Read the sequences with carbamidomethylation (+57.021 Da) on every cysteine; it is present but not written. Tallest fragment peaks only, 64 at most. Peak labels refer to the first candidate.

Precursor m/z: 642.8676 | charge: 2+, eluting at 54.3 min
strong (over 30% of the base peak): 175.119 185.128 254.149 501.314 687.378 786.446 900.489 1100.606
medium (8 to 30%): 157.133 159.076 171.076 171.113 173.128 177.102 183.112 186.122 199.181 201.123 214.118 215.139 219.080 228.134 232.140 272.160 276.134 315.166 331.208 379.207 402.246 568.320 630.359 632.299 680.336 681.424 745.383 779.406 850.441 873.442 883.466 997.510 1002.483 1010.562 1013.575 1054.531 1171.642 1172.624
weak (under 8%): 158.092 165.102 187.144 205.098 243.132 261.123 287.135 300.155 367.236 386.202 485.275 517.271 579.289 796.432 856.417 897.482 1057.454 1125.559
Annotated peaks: 175.119: y1 +R, 232.140: y2 +G, 331.208: y3 +V, 501.314: y5 +GI, 630.359: y6 +E, 687.378: y7 +G, 786.446: y8 +V, 900.489: y9 +N, 1013.575: y10 +I, 1100.606: y11 +S, 1171.642: y12 +A, 185.128: b2 +IA, 272.160: b3 +S, 158.092: y1-NH3, 883.466: y9-NH3, 254.149: b3-H2O, 367.236: b4-H2O, 157.133: a2, 159.076: int AS, 171.113: int GI, 173.128: int SI-CO, 183.112: int SI-H2O, 186.122: int NV-CO, 201.123: int SI, 214.118: int NV, 228.134: int IN, 300.155: int EGI, 315.166: int SIN, 386.202: int ASIN
Hits: {"IASINVGEGIVGR": "99%"}
Modified residues: none; Formula: C55H97N17O18; Calculated mass: 1283.7197 Da; Matched intensity: 66%; Cleavages seen: 11 of 12; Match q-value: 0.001; Observed mass: 1283.721 Da

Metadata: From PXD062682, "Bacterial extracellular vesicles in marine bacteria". Survey of bacterial extracellular vesicles (BEVs) in surface waters along a South Pacific Ocean transect, comparing BEV protein cargo with the cellular metaproteome across oceanic provinces (upwelling, transition, gyre, western region). Sample details: organism: marine metagenome; setting: surface seawater, about 6 m depth, South Pacific Ocean. Digested with trypsin. Data were collected with HCD fragmentation on Q Exactive HF.